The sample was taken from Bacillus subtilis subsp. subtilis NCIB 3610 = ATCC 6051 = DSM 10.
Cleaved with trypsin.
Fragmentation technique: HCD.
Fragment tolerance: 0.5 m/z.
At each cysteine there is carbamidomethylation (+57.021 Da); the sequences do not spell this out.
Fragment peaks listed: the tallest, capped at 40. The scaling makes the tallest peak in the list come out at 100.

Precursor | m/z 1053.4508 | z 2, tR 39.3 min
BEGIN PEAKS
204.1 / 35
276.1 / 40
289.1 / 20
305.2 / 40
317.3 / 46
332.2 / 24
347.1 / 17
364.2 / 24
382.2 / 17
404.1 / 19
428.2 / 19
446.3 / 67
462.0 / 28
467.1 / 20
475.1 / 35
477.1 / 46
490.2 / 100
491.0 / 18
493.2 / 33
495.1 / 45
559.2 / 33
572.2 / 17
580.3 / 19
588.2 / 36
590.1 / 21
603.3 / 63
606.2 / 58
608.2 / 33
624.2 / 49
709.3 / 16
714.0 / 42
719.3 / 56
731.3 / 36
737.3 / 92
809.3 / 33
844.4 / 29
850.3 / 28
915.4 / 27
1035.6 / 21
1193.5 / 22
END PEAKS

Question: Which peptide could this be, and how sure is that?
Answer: GACDADYCDYALQIGQTGK - high

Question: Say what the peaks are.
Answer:
- 490.2: y5
- 603.3: y6
- 305.2: y3
- 731.3: y7
- 475.1: b5
- 204.1: y2
- 844.4: y8
- 915.4: y9
- 1193.5: y11
- 590.1: b6
- 289.1: b3
- 404.1: b4
- 491.0: y5 13C
- 572.2: b6-H2O